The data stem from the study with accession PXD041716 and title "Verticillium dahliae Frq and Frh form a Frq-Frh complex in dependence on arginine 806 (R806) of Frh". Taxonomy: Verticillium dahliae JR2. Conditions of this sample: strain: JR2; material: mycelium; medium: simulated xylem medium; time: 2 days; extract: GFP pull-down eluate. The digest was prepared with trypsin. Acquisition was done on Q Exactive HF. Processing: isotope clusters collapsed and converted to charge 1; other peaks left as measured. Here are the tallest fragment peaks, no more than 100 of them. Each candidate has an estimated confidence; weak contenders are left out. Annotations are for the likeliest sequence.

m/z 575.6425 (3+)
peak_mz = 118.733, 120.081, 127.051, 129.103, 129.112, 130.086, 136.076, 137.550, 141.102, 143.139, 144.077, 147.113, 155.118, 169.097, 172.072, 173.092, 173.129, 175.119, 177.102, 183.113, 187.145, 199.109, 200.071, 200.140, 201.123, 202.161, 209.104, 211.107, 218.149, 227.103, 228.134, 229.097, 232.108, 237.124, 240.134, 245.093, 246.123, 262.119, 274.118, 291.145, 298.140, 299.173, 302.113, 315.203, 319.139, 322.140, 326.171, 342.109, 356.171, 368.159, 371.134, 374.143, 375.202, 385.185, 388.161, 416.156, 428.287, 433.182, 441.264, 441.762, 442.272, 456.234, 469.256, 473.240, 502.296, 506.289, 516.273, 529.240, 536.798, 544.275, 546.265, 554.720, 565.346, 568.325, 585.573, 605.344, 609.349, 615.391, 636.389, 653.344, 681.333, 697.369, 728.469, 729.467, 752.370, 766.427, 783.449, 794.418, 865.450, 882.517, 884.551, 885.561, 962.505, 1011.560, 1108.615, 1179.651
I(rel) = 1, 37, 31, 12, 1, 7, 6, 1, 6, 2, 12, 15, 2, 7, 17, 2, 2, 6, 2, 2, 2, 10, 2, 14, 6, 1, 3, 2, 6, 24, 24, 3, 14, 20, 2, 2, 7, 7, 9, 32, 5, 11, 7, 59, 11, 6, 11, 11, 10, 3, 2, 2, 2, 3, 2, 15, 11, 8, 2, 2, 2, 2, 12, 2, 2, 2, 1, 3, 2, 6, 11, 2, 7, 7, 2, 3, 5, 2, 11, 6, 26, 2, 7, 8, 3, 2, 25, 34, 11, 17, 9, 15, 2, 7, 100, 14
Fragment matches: 120.08 -> immonium F | 129.10 -> y1-H2O | 130.09 -> y1-NH3 | 141.10 -> internal AP-CO | 144.08 -> a1 | 147.11 -> y1 | 169.10 -> internal AP | 172.07 -> b1 | 199.11 -> internal PE-CO | 200.14 -> y2-H2O | 201.12 -> y2-NH3 | 209.10 -> internal AH | 218.15 -> y2 | 227.10 -> internal PE | 228.13 -> internal NL | 262.12 -> internal FN | 291.15 -> a2 | 298.14 -> internal APE | 299.17 -> internal NLA | 302.11 -> b2-NH3 | 315.20 -> y3 | 319.14 -> b2 | 326.17 -> internal PEV | 356.17 -> internal FAH | 375.20 -> internal FNL | 416.16 -> b3-NH3 | 428.29 -> y4 | 433.18 -> b3 | 441.76 -> y8++ | 469.26 -> internal FAHI | 473.24 -> internal PEVF | 506.29 -> y9++ | 529.24 -> b4-NH3 | 544.28 -> internal PEVFA | 546.27 -> b4 | 565.35 -> y5 | 636.39 -> y6 | 681.33 -> internal PEVFAH | 766.43 -> y7-NH3 | 783.45 -> y7 | 882.52 -> y8 | 1011.56 -> y9 | 1108.62 -> y10 | 1179.65 -> y11
Proposed peptide: [+57.0215]-NFNLAPEVFAHIPAK
Certainty: 85%
Mods: carbamidomethylation on the N-terminus; Calculated monoisotopic mass: 1723.9046 Da; Bond coverage: 14 of 14; From protein: Cupin type-1 domain-containing protein (BJF96_g6168, A0A2J8DTG0); Residues: 244-258; Species: Verticillium dahliae; Precursor neutral mass: 1723.906 Da